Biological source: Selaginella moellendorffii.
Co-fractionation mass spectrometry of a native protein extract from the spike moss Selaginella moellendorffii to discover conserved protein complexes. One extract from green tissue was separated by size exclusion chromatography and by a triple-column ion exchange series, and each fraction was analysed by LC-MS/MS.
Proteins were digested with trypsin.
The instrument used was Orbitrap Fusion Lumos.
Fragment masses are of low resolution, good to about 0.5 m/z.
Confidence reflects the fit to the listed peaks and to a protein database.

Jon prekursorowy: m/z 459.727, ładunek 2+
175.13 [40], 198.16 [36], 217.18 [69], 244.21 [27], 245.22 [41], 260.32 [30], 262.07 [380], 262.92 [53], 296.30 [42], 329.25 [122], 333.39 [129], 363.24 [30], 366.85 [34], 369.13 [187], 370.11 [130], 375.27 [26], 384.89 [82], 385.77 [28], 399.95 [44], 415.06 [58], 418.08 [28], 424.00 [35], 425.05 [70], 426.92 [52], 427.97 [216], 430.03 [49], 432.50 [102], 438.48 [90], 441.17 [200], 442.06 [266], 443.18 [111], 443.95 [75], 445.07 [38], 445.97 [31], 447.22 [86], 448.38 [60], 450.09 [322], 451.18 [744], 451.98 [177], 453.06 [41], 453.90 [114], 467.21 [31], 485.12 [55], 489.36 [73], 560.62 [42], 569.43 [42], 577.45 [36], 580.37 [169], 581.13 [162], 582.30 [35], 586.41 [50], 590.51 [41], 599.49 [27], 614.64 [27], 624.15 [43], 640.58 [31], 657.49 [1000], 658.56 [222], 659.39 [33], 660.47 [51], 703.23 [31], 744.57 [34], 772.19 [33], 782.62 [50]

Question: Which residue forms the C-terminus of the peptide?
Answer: R, that is, arginine.

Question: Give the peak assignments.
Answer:
175.13	y1
333.39	y3
432.50	y4
657.49	y6
329.25	y6^2+
586.41	b5
744.57	b7
569.43	b5-17
262.07	b2 or y2
451.18	precursor-18^2+
658.56	y6 isotope

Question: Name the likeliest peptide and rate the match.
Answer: {"M[Oxidation]NPQVASR": "99%"}

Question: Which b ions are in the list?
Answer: b5 and b7.

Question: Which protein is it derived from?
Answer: Peptidase M1 leukotriene A4 hydrolase/aminopeptidase C-terminal domain-containing protein (SELMODRAFT_439355, D8R3U3), residues 1134 to 1141 (other genes whose proteins hold it: 2).

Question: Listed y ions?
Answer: y1, y3, y4 and y6.

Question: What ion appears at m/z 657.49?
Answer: m/z 657.49 is due to y6, that is, the last 6 residues (PQVASR), charge 1+.